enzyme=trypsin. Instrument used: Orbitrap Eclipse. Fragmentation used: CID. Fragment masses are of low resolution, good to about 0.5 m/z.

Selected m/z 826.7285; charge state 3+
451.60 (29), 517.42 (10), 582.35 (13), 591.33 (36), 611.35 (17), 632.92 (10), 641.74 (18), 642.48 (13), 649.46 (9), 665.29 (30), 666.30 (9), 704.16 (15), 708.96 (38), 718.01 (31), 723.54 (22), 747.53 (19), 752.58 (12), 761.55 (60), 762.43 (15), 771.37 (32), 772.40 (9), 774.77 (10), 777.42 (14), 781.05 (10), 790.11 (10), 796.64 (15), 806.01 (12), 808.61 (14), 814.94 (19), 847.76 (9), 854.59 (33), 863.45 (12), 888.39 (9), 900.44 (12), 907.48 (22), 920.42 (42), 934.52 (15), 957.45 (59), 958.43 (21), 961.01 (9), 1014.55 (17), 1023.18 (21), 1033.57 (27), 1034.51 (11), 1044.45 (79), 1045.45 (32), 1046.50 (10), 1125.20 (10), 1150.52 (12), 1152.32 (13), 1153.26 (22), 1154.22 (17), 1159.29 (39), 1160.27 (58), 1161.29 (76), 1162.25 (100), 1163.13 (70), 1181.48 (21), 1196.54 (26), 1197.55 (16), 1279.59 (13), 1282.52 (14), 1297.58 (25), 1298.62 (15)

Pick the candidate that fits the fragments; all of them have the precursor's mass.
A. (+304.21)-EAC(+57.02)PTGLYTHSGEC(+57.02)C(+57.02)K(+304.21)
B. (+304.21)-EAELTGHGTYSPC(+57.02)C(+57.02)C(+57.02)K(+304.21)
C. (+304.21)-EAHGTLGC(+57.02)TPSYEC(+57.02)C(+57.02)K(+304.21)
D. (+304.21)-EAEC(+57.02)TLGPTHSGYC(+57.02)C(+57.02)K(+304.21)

A; (+304.21)-EAC(+57.02)PTGLYTHSGEC(+57.02)C(+57.02)K(+304.21). b and y ions that find a matching peak: 27 for A, 9 for B, 12 for C and 9 for D.

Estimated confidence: 99%
Explained peaks: 1044.45 = y6; 761.55 = b11(2+); 957.45 = y5; 920.42 = b6; 708.96 = b10-18(2+); 591.33 = y7(2+); 854.59 = b13(2+); 771.37 = y3; 1045.45 = y6 13C; 718.01 = b10(2+); 665.29 = b3; 1033.57 = b7; 1196.54 = b8; 1297.58 = b9; 907.48 = y13(2+); 723.54 = y9(2+); 1181.48 = y7; 958.43 = y5 13C; 1023.18 = y15(2+); 641.74 = y8(2+); 611.35 = y2; 1197.55 = b8 13C; 1298.62 = b9 13C; 934.52 = b14(2+); 1282.52 = y8; 808.61 = y11(2+); 1279.59 = b9-18; 752.58 = b11-18(2+); 900.44 = y4; 863.45 = b5; 1034.51 = b7 13C; 790.11 = b12(2+); 781.05 = b12-18(2+); 772.40 = y3 13C; 666.30 = b3 13C; 649.46 = b9(2+)